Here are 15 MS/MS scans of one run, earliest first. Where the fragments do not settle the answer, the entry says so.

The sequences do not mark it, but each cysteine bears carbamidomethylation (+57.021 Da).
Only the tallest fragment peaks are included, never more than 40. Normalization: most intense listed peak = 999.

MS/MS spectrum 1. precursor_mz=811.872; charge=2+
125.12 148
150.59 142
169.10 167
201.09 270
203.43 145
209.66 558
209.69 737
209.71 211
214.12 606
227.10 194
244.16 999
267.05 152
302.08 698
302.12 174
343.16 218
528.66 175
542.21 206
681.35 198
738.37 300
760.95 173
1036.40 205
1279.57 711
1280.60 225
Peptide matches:
* AAAEPEEADGPPQDPK picked at isotope +1 - probable, 90%
Chemical formula: C68H104N18O28; Matched intensity: 40%; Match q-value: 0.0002; Neutral mass: 1621.729 Da (M+1 peak)
Assigned peaks:
244.16	y2
1279.57	y12
214.12	b3
738.37	y7
343.16	b4
681.35	y6

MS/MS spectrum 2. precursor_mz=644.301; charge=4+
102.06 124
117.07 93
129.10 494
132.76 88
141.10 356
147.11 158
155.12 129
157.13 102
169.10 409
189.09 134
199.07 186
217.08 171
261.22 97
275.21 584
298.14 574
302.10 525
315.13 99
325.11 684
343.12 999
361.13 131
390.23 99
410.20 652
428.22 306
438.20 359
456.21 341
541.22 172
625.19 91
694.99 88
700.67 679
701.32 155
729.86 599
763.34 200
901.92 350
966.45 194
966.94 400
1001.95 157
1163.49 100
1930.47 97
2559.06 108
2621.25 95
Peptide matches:
* ESGSIPAEGGETPAKENGVEDEDKK picked at isotope +1 - probable, 90%
Chemical formula: C105H169N29O46; Matched intensity: 67%; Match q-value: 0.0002; Neutral mass: 2573.175 Da (M+1 peak)
Assigned peaks:
343.12	b4-H2O
700.67	y20+++
729.86	y13++
275.21	y2
298.14	int(PAE)
129.10	y1-H2O
169.10	int(PA)
966.94	y18++ isotope
141.10	int(PA-CO)
901.92	y17++
456.21	b5-H2O
763.34	y6
966.45	y18++
199.07	b2-H2O
541.22	int(PAEGGE)
217.08	b2
147.11	y1
1001.95	y19++
189.09	a2
361.13	b4
102.06	a1
315.13	int(AEGG)
390.23	y3

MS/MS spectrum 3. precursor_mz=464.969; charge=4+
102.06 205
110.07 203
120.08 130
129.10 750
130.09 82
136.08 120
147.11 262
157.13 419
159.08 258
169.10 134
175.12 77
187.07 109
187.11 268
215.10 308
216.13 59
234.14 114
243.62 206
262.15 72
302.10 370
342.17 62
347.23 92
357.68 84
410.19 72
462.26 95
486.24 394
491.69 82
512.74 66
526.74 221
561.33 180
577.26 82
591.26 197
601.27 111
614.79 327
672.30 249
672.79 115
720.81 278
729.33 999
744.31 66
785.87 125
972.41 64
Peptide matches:
* VDAINDERNDLDSHSR picked at isotope +1 - confident, 99%
Chemical formula: C73H118N26O31; Matched intensity: 54%; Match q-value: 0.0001; Neutral mass: 1855.847 Da (M+1 peak)
Assigned peaks:
729.33	b13++
486.24	y4
614.79	y10++
215.10	b2
720.81	b13-NH3++
187.11	a2
159.08	int(DA-CO)
672.30	y11++
243.62	y4++
102.06	E immonium
110.07	H immonium
785.87	y13++
601.27	y5
187.07	int(DA)
357.68	y6++
175.12	y1
262.15	y2
410.19	y10+++

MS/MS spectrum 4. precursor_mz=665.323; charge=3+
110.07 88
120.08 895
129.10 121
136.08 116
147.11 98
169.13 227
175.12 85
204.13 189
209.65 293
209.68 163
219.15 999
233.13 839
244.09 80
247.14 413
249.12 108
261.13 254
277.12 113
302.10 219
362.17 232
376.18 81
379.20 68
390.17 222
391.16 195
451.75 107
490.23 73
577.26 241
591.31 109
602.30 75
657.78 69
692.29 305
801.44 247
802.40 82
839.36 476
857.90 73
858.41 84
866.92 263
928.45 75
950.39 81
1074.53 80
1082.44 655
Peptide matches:
* M[Oxidation]IETADIEGDTPLHHAAR picked at isotope +1 - probable, 90%
Chemical formula: C83H133N25O30S; Matched intensity: 33%; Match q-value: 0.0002; Neutral mass: 1992.947 Da (M+1 peak)
Assigned peaks:
233.13	a2
866.92	y16++
261.13	b2
801.44	y7
362.17	a3
390.17	b3
302.10	int(EGD)
591.31	y5
451.75	y8++
110.07	H immonium
175.12	y1
858.41	y16-NH3++
802.40	y15++
1074.53	y10
602.30	y11++
857.90	y16-H2O++

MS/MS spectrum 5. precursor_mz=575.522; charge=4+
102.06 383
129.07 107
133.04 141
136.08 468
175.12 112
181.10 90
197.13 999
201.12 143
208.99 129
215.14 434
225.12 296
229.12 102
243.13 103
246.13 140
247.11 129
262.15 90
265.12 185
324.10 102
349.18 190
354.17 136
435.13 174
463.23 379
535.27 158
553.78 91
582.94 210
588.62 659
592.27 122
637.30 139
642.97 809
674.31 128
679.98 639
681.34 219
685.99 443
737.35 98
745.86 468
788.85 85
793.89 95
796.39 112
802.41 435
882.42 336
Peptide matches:
* ELEYCIENKREELENSSR picked at isotope +1 - confident, 99%
Chemical formula: C94H152N28O37S; Matched intensity: 66%; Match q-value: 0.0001; Neutral mass: 2298.059 Da (M+1 peak)
Assigned peaks:
642.97	y15+++
588.62	y14+++
745.86	y12++
136.08	Y immonium
685.99	y16+++
802.41	y13++
215.14	a2
102.06	a1
463.23	y4
882.42	y14++
225.12	b2-H2O
681.34	y11++
349.18	y3
535.27	y13+++
133.04	C(cam) immonium
354.17	b3-H2O
592.27	y5
175.12	y1
243.13	b2
324.10	int(YC)
737.35	y12-NH3++
793.89	y13-NH3++
262.15	y2
788.85	b12-NH3++

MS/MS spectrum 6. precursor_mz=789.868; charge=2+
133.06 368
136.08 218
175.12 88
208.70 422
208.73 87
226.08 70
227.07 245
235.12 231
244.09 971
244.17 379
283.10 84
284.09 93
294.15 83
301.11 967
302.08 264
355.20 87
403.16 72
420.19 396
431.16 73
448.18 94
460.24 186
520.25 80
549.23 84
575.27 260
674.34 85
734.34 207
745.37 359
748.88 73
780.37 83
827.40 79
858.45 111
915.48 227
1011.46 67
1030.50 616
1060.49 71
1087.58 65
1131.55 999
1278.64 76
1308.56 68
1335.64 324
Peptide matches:
* DQGFTN[Deamidated]GIAVDSEPK - confident, 99%
Chemical formula: C67H103N17O27; Matched intensity: 72%; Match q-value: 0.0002; Neutral mass: 1577.721 Da
Assigned peaks:
1131.55	y11
244.09	b2
301.11	b3
1030.50	y10
420.19	a4
244.17	y2
745.37	y7
1335.64	y13
575.27	y5
227.07	b2-NH3
915.48	y9
460.24	y4
858.45	y8
448.18	b4
284.09	b3-NH3
355.20	y3-H2O
674.34	y6
283.10	b3-H2O
549.23	b5
1278.64	y12
431.16	b4-NH3
226.08	b2-H2O

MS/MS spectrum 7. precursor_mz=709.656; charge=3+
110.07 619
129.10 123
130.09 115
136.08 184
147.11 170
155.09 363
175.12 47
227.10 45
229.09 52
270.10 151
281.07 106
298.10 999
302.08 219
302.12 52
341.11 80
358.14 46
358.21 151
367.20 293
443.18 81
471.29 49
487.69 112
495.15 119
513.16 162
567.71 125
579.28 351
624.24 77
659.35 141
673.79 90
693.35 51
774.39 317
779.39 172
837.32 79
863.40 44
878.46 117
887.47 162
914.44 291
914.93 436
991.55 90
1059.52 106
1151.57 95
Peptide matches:
* HCPEESPHCLVSLPDGYK picked at isotope +2 - confident, 99%
Chemical formula: C91H137N25O30S2; Matched intensity: 69%; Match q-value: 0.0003; Neutral mass: 2125.946 Da (M+2 peak)
Assigned peaks:
298.10	b2
110.07	H immonium
914.93	y16++ isotope
579.28	y5
367.20	y3
914.44	y16++
136.08	Y immonium
779.39	y7
147.11	y1
270.10	a2
567.71	b9++
129.10	y1-H2O
878.46	y8
130.09	y1-NH3
487.69	b8++
1151.57	y10
991.55	y9
673.79	b11++
443.18	int(PEES)
837.32	b7
624.24	b10++
693.35	y12++
227.10	int(PE)

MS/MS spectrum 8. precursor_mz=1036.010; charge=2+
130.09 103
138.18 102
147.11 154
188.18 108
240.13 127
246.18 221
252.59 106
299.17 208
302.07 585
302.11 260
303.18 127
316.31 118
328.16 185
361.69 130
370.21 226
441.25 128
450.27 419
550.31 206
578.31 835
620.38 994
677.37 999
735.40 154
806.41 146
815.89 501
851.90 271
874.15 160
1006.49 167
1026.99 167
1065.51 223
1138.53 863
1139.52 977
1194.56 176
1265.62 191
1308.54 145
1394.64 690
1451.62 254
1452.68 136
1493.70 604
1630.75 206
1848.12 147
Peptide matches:
* AINAAHVEAESNEN[Deamidated]GIGFVK - confident, 99%
Chemical formula: C89H139N25O32; Matched intensity: 62%; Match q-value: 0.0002; Neutral mass: 2070.005 Da
Assigned peaks:
677.37	b7
620.38	y6
578.31	b6
1394.64	y13
1493.70	y14
815.89	y15++
450.27	y4
1451.62	b14
370.21	b4
1065.51	y10
246.18	y2
299.17	b3
1630.75	y15
1265.62	y12
1194.56	y11
1026.99	precursor-H2O++
1006.49	b10
735.40	y7
147.11	y1
806.41	b8
441.25	b5
130.09	y1-NH3

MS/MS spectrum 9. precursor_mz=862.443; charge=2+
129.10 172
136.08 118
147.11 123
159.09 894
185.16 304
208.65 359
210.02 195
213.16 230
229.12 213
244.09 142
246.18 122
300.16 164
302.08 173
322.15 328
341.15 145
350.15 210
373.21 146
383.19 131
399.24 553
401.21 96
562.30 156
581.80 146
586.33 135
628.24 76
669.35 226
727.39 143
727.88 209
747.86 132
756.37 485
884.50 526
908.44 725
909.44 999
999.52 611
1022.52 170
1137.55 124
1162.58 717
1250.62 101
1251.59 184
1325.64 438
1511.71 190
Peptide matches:
* LVWYYN[Deamidated]NALGRPEK - confident, 98%
Chemical formula: C81H118N20O22; Matched intensity: 59%; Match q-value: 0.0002; Neutral mass: 1722.871 Da
Assigned peaks:
159.09	W immonium
1162.58	y10
999.52	y9
399.24	b3
884.50	y8
756.37	y12++
1325.64	y11
322.15	int(WY-CO)
185.16	a2
213.16	b2
350.15	int(WY)
1511.71	y12
129.10	y1-H2O
562.30	b4
581.80	y10++
373.21	y3
586.33	y5
747.86	y12-NH3++
147.11	y1
136.08	Y immonium
628.24	int(WYYN[Deamidated])

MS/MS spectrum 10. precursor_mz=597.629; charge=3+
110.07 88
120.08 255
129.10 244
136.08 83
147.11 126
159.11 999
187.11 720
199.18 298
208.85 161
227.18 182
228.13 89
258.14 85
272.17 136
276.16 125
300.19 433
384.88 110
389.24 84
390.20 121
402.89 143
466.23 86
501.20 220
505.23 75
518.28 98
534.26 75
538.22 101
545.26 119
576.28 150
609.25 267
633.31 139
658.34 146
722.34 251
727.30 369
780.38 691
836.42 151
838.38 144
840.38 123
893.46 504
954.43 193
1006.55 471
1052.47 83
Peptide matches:
* QDGPLKVDVDFWNEK picked at isotope +1 - probable, 85%
Chemical formula: C81H120N20O26; Matched intensity: 17%; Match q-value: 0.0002; Neutral mass: 1789.865 Da (M+1 peak)
Assigned peaks:
120.08	F immonium
129.10	y1-H2O
836.42	b8-NH3
576.28	y4
838.38	y6
147.11	y1
276.16	y2
390.20	y3
258.14	y2-H2O
1052.47	y8
534.26	b10++

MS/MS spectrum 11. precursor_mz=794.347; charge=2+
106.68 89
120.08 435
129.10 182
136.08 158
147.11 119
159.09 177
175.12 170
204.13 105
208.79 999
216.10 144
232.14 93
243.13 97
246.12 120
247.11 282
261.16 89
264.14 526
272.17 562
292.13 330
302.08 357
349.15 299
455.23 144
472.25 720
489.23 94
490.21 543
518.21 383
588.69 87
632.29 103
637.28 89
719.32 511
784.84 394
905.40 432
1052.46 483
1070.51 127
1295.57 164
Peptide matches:
* QYGWFWSCPNGGK picked at isotope +1 - confident, 99%
Chemical formula: C74H95N19O19S; Matched intensity: 60%; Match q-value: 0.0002; Neutral mass: 1586.679 Da (M+1 peak)
Assigned peaks:
472.25	y5
264.14	a2
719.32	y7
1052.46	y9
120.08	F immonium
905.40	y8
784.84	precursor-H2O++
518.21	b4-NH3
292.13	b2
349.15	b3
129.10	y1-H2O
159.09	W immonium
1295.57	y11
136.08	Y immonium
455.23	y5-NH3
147.11	y1
204.13	y2
632.29	y6
261.16	y3

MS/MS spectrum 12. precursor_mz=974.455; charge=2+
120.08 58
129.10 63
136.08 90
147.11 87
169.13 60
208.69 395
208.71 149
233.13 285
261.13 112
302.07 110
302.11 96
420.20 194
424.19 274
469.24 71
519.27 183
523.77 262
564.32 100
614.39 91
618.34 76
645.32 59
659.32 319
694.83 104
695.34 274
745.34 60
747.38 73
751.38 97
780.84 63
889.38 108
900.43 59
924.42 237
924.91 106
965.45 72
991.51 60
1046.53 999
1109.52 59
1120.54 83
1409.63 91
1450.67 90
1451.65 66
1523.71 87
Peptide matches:
* VPDNASDQEMLEVVMNR picked at isotope +1 - confident, 98%
Chemical formula: C79H131N23O30S2; Matched intensity: 19%; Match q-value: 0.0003; Neutral mass: 1946.895 Da (M+1 peak)
Assigned peaks:
924.42	y16++
420.20	y3
519.27	y4
1450.67	y12
1120.54	y9
618.34	y5
747.38	y6
965.45	precursor-NH3++
169.13	a2
991.51	y8

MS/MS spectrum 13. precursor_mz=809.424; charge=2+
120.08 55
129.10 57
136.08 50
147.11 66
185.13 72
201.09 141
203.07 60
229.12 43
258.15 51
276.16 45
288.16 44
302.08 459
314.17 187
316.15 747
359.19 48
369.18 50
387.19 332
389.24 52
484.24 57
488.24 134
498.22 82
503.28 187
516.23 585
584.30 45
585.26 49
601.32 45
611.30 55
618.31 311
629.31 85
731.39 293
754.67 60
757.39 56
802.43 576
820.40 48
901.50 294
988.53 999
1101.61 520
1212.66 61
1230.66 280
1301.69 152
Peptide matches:
* SDLAEISVAIDNLEK picked at isotope +1 - confident, 99%
Chemical formula: C69H117N17O27; Matched intensity: 88%; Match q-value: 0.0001; Neutral mass: 1616.833 Da (M+1 peak)
Assigned peaks:
988.53	y9
316.15	b3
516.23	b5
802.43	y7
1101.61	y10
387.19	b4
618.31	y5
901.50	y8
731.39	y6
1230.66	y11
503.28	y4
314.17	int(LAE)
1301.69	y12
201.09	int(AE)
488.24	a5
629.31	b6
498.22	b5-H2O
185.13	int(LA)
147.11	y1
1212.66	y11-H2O
203.07	b2
129.10	y1-H2O
611.30	b6-H2O
389.24	y3
258.15	y2-H2O
369.18	b4-H2O
359.19	a4
276.16	y2
601.32	a6
288.16	a3
229.12	int(DL)

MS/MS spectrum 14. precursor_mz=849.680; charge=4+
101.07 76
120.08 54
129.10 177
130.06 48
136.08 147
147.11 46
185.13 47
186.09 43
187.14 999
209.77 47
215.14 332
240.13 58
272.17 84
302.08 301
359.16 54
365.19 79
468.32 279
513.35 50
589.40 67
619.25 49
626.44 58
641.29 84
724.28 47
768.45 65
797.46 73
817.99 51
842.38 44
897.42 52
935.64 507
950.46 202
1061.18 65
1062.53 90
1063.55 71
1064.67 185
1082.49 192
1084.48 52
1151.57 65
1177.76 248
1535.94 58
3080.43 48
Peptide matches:
* TIADMGDEDYKTM[Oxidation]LCVDSGVIEPLVLLKPR picked at isotope +1 - possible, 45%
* TIADM[Oxidation]GDEDYKTMLCVDSGVIEPLVLLKPR picked at isotope +1 - possible, 40%
Too few site-determining ions to place the modification firmly.
Neutral mass: 3394.691 Da (M+1 peak)
Assigned peaks, assuming the first:
187.14	a2
935.64	y8
215.14	b2
468.32	y8++
1177.76	y10
1064.67	y9
136.08	Y immonium
272.17	y2
589.40	y10++
768.45	y14++
626.44	y5
1535.94	y14
359.16	int(VDSG)
817.99	y15++
513.35	y4
185.13	int(IA)

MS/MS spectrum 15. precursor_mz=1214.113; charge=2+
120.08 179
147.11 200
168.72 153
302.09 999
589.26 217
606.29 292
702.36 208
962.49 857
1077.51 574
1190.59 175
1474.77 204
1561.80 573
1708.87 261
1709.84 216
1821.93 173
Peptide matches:
* SFGSNIIFSNGLLDPW[Dioxidation]SGGSVLK - unlikely, 35%
Neutral mass: 2426.211 Da
Assigned peaks:
962.49	y9
1077.51	y10
1561.80	y15
606.29	b6
1708.87	y16
589.26	b6-NH3
702.36	b7-NH3
1474.77	y14
147.11	y1
120.08	F immonium
1190.59	y11
1821.93	y17

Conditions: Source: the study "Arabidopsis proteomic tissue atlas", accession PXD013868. The sample originates from Arabidopsis thaliana. Atlas of the proteome and phosphoproteome of 30 tissues of Arabidopsis thaliana Col-0, with protein complex profiling by size-exclusion chromatography in leaf, flower and root, and a seed protein chase experiment with cycloheximide or MG132 over 8 to 24 h. Each sample was deeply fractionated offline, so runs are fractions of samples. Tissues homogenized, trypsin digested; full proteome fractionated by hydrophilic strong anion exchange (24 fractions), phosphopeptides IMAC-enriched and basic RP fractionated; native SEC (Superose 6, 80 fractions); DDA on Q Exactive HF. Experimental condition: strain: Columbia-0; genotype: wild type. Digestion was done with trypsin. Instrument: Q Exactive HF (fragmentation by HCD).